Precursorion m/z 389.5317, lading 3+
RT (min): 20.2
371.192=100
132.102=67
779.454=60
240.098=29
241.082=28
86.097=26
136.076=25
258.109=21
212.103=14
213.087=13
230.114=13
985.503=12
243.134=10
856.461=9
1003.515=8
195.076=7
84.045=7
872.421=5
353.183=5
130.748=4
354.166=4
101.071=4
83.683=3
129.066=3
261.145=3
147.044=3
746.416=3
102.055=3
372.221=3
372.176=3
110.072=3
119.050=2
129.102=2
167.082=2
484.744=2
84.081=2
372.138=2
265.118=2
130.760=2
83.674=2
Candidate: YEQEKRNSL - fairly confident
PTMs: none
Molecular formula: C49H79N15O18
Calculated monoisotopic mass: 1165.5728 Da
Mass error: +0.4 ppm
Protein's organism: Homo sapiens
Residues the ladder does not order: E2-Q3, E4-S8
Annotation: y1 at 132.102, y6 at 746.416, y8 at 1003.515, y7-H2O at 856.461, y8-H2O at 985.503, a2 at 265.118, Imm-E-H2O at 84.045, Imm-K-NH3 at 84.081, Imm-L/I at 86.097, Imm-Q at 101.071, Imm-E at 102.055, Imm-Y at 136.076

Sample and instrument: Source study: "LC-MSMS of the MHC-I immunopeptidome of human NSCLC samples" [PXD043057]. In terms of species, the sample is from Homo sapiens. Sample conditions: material: lung tumor tissue; clinical group: non-small cell lung carcinoma; extract: MHC class I immunoprecipitation (W6/32), eluted peptides. The samples were not digested with a protease. Source instrument: orbitrap.